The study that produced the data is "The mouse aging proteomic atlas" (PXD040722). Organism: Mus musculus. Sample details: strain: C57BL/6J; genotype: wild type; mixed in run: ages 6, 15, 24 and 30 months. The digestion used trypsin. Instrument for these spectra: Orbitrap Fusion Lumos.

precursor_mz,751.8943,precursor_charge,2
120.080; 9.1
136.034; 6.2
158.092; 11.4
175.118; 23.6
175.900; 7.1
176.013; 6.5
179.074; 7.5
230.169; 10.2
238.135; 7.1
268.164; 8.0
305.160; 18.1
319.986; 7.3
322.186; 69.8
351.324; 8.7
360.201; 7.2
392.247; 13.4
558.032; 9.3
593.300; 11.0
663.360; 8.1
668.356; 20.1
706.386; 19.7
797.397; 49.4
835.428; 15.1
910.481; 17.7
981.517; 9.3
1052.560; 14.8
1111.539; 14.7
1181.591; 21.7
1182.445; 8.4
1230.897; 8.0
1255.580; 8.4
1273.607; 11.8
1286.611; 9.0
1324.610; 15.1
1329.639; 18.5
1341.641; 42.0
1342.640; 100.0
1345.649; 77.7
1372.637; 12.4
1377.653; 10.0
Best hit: (+304.21)-SFEEIAAEFR
Probability: 0.99
Mods: a TMTpro tag on the N-terminus | Chemical formula: C62[13C]7H104N14[15N]2O21 | Calculated mass: 1501.7737 Da | Precursor mass error: +0.2 ppm | Share of listed intensity explained: 45% | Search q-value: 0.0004 | Source protein: Solute carrier family 2, facilitated glucose transporter member 2 (Slc2a2, P14246) | Species: Mus musculus | Measured neutral mass: 1501.774 Da | Residues whose order the peaks leave open: F2-E3
Assigned peaks: y(1) = 175.118, y(2) = 322.186, y(5) = 593.300, y(6) = 706.386, y(7) = 835.428, y(9) = 1111.539, b(1) = 392.247, b(3) = 668.356, b(4) = 797.397, b(5) = 910.481, b(6) = 981.517, b(7) = 1052.560, b(8) = 1181.591, y(1)-NH3 = 158.092, y(2)-NH3 = 305.160, imm. F = 120.080